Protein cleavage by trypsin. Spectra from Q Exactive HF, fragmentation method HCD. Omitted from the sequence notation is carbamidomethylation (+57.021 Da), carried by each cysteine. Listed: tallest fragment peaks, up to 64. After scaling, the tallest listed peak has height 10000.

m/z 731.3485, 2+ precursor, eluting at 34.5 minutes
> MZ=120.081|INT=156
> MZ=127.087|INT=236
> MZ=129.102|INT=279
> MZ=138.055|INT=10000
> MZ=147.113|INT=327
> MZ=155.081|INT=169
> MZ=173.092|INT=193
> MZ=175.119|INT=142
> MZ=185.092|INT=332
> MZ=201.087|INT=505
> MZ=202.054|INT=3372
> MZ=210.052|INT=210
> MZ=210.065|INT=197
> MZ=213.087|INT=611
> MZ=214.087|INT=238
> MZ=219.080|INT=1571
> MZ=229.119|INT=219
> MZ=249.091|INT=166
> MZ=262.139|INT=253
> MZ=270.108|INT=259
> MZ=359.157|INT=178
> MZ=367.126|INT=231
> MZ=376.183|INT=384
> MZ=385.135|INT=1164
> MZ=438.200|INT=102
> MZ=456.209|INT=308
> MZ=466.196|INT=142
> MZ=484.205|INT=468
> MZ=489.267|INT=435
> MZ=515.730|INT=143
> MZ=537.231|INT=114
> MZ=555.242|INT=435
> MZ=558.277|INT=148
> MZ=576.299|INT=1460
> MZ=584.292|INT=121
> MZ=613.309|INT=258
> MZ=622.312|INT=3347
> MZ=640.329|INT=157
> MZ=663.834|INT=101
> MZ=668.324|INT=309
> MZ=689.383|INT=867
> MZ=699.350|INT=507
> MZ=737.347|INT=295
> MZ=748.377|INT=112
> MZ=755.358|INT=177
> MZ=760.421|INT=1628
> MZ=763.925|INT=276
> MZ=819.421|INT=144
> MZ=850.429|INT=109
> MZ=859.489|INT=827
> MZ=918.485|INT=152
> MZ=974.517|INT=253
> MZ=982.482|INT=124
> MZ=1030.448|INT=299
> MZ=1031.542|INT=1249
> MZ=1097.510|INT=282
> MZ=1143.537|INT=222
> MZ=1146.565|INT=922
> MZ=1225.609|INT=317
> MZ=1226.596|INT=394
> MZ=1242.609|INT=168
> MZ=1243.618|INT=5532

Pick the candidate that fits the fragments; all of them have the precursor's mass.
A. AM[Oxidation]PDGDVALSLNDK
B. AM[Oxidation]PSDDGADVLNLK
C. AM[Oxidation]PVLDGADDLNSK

(A)
Matches (b and y ions) = 14 for A, 5 for B and 6 for C.

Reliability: very high, 99%
Matched peaks:
y1 147.113
y2 262.139
y3 376.183
y4 489.267
y5 576.299
y6 689.383
y7 760.421
y8 859.489
y9 974.517
y10 1031.542
y11 1146.565
y12 1243.618
y12^2+ 622.312
b2 219.080
y1-H2O 129.102
y3-NH3 359.157
y12-H2O 1225.609
y12-NH3 1226.596
y12-H2O^2+ 613.309
b2-CH4SO 155.081
prec-CH4SO^2+ 699.350
int PD-CO 185.092
int PD 213.087
int PDG 270.108
int PDGD 385.135
int PDGDV 484.205
int PDGDVA 555.242